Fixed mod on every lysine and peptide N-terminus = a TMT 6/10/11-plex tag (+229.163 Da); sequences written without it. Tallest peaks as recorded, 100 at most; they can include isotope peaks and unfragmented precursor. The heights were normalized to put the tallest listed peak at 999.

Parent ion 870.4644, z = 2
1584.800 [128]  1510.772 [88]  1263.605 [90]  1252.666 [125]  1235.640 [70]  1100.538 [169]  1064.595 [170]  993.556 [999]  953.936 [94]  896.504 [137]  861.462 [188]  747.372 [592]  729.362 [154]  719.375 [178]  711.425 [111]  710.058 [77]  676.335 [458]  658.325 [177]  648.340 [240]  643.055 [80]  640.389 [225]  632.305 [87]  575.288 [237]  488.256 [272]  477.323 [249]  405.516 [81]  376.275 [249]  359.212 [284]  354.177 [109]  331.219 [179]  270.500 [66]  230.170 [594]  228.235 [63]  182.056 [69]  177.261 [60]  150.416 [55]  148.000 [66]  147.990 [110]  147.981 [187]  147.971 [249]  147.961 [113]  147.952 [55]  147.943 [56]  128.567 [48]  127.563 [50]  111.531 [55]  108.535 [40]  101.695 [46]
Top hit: EESTAPGGAAYTK
Confidence: 99%
Modifications: only the fixed ones
Formula: C70[13C]8H124N16[15N]2O26
Mass error: -0.0 ppm
Backbone bonds with an ion: 10 of 12
Peak labels: whole tag 230.17, a1 331.22, internal PGGAA 354.18, b1 359.21, y1 376.28, y2 477.32, b2 488.26, b3 575.29, y3 640.39, a4 648.34, b4-H2O 658.33, b4 676.34, y4 711.43, a5 719.38, b5-H2O 729.36, b5 747.37, p-H2O++ 861.46, y7 896.50, y8 993.56, y9 1064.60, b10 1100.54, y11-NH3 1235.64, y11 1252.67, b11 1263.61

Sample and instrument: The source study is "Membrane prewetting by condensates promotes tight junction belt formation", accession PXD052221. Species sampled: Canis lupus familiaris. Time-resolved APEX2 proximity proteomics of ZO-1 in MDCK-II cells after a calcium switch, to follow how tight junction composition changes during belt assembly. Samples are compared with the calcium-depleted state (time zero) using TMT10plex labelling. The enzyme used for digestion was trypsin. Source instrument: Orbitrap Fusion Lumos.